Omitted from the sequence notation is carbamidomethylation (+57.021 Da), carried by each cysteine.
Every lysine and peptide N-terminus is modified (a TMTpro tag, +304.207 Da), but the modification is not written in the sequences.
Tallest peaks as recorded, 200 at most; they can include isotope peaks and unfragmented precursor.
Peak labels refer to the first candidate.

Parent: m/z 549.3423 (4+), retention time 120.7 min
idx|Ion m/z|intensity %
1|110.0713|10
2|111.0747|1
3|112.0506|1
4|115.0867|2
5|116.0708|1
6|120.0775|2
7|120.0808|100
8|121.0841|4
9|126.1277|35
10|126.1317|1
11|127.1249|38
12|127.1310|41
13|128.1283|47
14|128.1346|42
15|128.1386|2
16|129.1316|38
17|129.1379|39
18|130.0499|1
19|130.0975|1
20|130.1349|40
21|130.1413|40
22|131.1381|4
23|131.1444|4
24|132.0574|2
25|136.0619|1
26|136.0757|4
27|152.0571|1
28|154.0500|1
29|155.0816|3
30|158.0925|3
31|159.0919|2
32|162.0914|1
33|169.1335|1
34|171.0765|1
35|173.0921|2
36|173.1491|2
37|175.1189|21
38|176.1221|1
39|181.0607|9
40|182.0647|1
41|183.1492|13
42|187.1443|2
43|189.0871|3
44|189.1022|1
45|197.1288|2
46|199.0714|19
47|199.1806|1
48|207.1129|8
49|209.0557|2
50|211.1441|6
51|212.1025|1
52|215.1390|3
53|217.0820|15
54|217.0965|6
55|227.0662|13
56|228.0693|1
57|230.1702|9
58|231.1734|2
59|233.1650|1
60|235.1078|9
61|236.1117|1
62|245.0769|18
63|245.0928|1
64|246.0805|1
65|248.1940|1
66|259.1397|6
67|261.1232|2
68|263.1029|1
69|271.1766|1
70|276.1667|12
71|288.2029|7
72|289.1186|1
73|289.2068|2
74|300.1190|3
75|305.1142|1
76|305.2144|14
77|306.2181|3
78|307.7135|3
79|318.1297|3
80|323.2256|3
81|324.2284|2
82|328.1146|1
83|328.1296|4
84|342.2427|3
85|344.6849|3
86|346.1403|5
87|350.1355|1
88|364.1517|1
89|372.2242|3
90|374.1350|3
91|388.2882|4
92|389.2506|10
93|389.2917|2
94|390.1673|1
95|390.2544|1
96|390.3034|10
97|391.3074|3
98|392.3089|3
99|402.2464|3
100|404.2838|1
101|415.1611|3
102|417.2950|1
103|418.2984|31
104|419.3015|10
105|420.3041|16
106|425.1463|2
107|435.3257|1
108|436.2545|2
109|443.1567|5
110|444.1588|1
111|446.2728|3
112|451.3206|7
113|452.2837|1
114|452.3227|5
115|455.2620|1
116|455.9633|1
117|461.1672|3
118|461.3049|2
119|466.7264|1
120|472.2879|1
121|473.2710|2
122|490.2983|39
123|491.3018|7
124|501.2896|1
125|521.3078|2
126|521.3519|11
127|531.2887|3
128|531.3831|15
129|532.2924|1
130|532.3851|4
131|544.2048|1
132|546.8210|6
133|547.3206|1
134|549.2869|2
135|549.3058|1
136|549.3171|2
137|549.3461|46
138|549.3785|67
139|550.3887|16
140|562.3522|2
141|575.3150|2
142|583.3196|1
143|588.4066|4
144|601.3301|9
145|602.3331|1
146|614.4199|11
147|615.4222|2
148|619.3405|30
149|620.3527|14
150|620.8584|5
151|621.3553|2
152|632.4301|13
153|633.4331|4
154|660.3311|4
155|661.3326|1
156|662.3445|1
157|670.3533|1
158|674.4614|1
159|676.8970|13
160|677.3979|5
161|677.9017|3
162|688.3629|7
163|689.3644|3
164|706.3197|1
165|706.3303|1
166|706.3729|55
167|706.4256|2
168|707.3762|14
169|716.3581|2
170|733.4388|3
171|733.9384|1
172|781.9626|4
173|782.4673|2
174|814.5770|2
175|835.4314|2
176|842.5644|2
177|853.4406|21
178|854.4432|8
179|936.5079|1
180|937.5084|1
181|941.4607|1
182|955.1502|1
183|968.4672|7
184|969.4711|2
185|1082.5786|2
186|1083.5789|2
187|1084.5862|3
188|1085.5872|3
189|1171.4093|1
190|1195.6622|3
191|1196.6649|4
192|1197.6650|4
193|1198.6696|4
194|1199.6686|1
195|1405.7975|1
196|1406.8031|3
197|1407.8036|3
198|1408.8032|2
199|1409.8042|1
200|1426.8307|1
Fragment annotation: {"120.08": "imm. F", "121.08": "imm. F isotope", "126.13": "reporter ion", "126.13": "reporter ion", "127.12": "reporter ion", "127.13": "reporter ion", "128.13": "reporter ion", "128.13": "reporter ion", "128.14": "reporter ion", "129.13": "reporter ion", "129.14": "reporter ion", "130.13": "reporter ion", "130.14": "reporter ion", "131.14": "reporter ion", "131.14": "reporter ion", "158.09": "y1-NH3", "175.12": "y1", "176.12": "y1 isotope", "271.18": "y2-NH3", "288.20": "y2", "289.21": "y2 isotope", "305.21": "whole tag", "306.22": "whole tag isotope", "324.23": "int PII", "390.30": "a1", "391.31": "a1 isotope", "402.25": "y3", "418.30": "b1", "419.30": "b1 isotope", "531.29": "y4", "531.38": "b2", "532.29": "y4 isotope", "532.39": "b2 isotope", "546.82": "y6^2+", "547.32": "y6^2+ isotope", "614.42": "b3-H2O", "615.42": "b3-H2O isotope", "620.35": "y7^2+", "620.86": "y7^2+ isotope", "621.36": "y7^2+ 2nd isotope", "632.43": "b3", "633.43": "b3 isotope", "660.33": "y5", "661.33": "y5 isotope", "676.90": "y8^2+", "677.40": "y8^2+ isotope", "677.90": "y8^2+ 2nd isotope", "733.44": "y9^2+", "733.94": "y9^2+ isotope", "781.96": "y10^2+", "782.47": "y10^2+ isotope", "814.58": "a5", "842.56": "b5"}
Putative IDs:
1. ILTPIIFKEENLR (confidence 99%)
Modified residues: only the fixed ones
Elemental formula: C90[13C]14H174N20[15N]4O26
Theoretical neutral mass: 2193.3382 Da
Mass error: +0.9 ppm
Bond coverage: 12 of 12
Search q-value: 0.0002
Neutral mass: 2193.340 Da
Order not shown by the fragments: none

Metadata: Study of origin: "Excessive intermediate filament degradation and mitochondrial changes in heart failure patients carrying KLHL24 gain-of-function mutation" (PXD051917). organism=Homo sapiens. Enzyme: trypsin. Run on Orbitrap Exploris 480, fragmented with HCD.